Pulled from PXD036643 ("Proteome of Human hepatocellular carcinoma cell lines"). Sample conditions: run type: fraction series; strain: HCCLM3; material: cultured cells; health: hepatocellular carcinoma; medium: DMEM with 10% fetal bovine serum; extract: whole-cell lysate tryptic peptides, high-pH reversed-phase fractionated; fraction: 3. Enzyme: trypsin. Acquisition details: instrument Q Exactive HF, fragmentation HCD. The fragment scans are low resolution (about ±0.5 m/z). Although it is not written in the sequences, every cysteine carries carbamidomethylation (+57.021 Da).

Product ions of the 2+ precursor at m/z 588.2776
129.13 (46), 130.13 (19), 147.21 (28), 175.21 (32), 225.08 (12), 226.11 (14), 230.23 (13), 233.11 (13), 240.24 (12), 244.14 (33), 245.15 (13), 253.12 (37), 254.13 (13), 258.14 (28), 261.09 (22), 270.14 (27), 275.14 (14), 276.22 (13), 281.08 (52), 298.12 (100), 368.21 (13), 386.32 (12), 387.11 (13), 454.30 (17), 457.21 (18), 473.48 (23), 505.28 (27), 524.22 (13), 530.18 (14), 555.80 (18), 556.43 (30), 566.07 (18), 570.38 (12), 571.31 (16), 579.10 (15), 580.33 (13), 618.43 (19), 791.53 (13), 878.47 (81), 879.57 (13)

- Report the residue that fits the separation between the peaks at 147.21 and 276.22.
  For a gap of 129.01, the match is glutamate (E), with residue mass 129.04.

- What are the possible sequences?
  CHPYLTQEK, 99%

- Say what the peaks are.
  y1	147.21
y2	276.22
y4	505.28
y4^2+	253.12
y5	618.43
y7	878.47
b2	298.12
y1-H2O	129.13
y2-H2O	258.14
y4-H2O^2+	244.14
a2	270.14
y7 isotope	879.57

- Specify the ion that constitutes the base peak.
  m/z 298.12 is identified as b2, representing the first 2 residues (CH), charge 1+.

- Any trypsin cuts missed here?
  None were missed.

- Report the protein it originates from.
  Aldo-keto reductase family 1 member B10 (AKR1B10, O60218), residues 187 to 195 (not unique: other genes encoding it, 2).